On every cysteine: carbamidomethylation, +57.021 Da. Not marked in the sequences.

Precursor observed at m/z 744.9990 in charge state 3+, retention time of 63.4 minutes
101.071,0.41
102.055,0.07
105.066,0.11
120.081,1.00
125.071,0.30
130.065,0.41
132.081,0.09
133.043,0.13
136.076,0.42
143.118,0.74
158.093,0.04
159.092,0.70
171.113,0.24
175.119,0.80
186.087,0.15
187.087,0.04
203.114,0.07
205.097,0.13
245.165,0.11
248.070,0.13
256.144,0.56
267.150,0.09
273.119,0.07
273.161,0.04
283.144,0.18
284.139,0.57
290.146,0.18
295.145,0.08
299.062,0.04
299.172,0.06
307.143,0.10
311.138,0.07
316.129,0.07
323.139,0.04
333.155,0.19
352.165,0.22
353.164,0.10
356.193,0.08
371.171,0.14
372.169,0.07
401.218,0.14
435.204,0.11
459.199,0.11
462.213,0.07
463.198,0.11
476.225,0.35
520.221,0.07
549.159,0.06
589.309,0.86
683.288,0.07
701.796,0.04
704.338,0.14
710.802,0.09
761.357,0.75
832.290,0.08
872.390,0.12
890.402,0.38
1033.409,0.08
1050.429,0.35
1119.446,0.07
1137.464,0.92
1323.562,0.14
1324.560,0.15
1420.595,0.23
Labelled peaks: 175.119 = y1 +R; 290.146 = y2 +D; 476.225 = y3 +W; 589.309 = y4 +I; 704.338 = y5 +D; 761.357 = y6 +G; 890.402 = y7 +E; 1050.429 = y8 +C; 1137.464 = y9 +S; 1420.595 = y11 +PW; 710.802 = y11++; 171.113 = b2 +GI; 299.172 = b3 +Q; 356.193 = b4 +G; 158.093 = y1-NH3; 273.119 = y2-NH3; 459.199 = y3-NH3; 872.390 = y7-H2O; 1033.409 = y8-NH3; 1119.446 = y9-H2O; 701.796 = y11-H2O++; 143.118 = a2; 186.087 = internal QG; 205.097 = internal GF; 248.070 = internal SC; 256.144 = internal PW-CO; 267.150 = internal FF-CO; 283.144 = internal FY-CO; 284.139 = internal PW; 295.145 = internal FF; 311.138 = internal FY; 333.155 = internal QGF; 352.165 = internal GFF; 353.164 = internal PWS-H2O; 371.171 = internal PWS; 101.071 = Q immonium; 102.055 = E immonium; 120.081 = F immonium; 133.043 = C(cam) immonium; 136.076 = Y immonium; 159.092 = W immonium
Peptide call: GIQGFFYPWSCEGDIWDR (99%)
Monoisotopic mass: 2231.9735 Da; Bond coverage: 13 of 17; Protein: Transmembrane protein 190 (TMEM190, Q8WZ59); Order taken from the database: G1-I2, F5-Y7, P8-W9

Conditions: The material is from Homo sapiens. The fragments were produced by HCD.